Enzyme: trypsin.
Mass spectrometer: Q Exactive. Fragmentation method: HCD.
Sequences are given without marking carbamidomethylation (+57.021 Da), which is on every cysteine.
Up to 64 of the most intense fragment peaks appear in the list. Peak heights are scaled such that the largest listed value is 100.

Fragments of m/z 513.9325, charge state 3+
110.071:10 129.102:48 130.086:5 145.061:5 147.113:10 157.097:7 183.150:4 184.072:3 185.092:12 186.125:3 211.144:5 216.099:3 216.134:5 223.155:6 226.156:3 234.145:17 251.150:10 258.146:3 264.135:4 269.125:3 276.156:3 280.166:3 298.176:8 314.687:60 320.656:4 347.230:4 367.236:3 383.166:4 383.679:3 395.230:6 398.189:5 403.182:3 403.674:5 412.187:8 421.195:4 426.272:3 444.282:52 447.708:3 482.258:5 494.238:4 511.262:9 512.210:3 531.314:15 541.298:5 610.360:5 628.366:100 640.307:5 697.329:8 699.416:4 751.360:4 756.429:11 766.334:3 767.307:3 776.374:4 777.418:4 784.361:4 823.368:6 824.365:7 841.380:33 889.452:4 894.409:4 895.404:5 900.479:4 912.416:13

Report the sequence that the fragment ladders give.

Taking the precursor at m/z 513.9325 with its charge of 3+, we get a neutral mass of 1538.776 Da.

y ladder, read from the C-terminal end, beginning with water plus a proton (19.018):
y1 147.113: +128.095 = K
y2 234.145: +87.032 = S
y3 347.230: +113.085 = L/I
y4 444.282: +97.052 = P
y5 531.314: +87.032 = S
y6 628.366: +97.052 = P
y ion 756.429: +128.063 = a gap that could be Q, or A + G
y ion 900.479: +144.050 = a gap that could be G + S
Going from the last y ion to the whole peptide (MH+): 639.30 = unidentified residues

b series (read from the N-terminus; start 1.007, a proton):
b2 226.156: +225.149 = a gap that could be K + P
b ion 511.262: +285.106 = unidentified residues
b ion 640.307: +129.045 = E
b ion 697.329: +57.022 = G
b ion 784.361: +87.032 = S
b ion 841.380: +57.019 = G
b ion 912.416: +71.036 = A

Combined: <225.149><285.106>EGSGAPSPLSK. These steps give only the mass of each gap. L = Leu or Ile.

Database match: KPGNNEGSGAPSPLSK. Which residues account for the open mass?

KP accounts for the 225.149 gap (calc. 225.148).
GNN accounts for the 285.106 gap (calc. 285.107).
Calculated mass 1538.769 Da; observed 1538.776 Da.

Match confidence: 99%
Interpreted peaks: {"147.11": "y1+", "234.15": "y2+", "347.23": "y3+", "444.28": "y4+", "531.31": "y5+", "628.37": "y6+", "314.69": "y6++", "756.43": "y8+", "900.48": "y10+", "226.16": "b2+", "511.26": "b5+", "640.31": "b6+", "320.66": "b6++", "697.33": "b7+", "784.36": "b8+", "841.38": "b9+", "421.20": "b9++", "912.42": "b10+", "129.10": "y1-H2O+", "130.09": "y1-NH3+", "216.13": "y2-H2O+", "426.27": "y4-H2O+", "610.36": "y6-H2O+", "494.24": "b5-NH3+", "383.68": "b8-H2O++", "823.37": "b9-H2O+", "412.19": "b9-H2O++", "894.41": "b10-H2O+", "447.71": "b10-H2O++", "145.06": "int. GS", "157.10": "int. PS-CO", "183.15": "int. PL-CO", "185.09": "int. PS", "211.14": "int. PL", "216.10": "int. SGA", "269.13": "int. PGN", "280.17": "int. SPL-H2O", "298.18": "int. SPL", "383.17": "int. PGNN", "395.23": "int. PSPL", "482.26": "int. PSPLS", "512.21": "int. PGNNE", "895.40": "b10-H2O+ isotope"}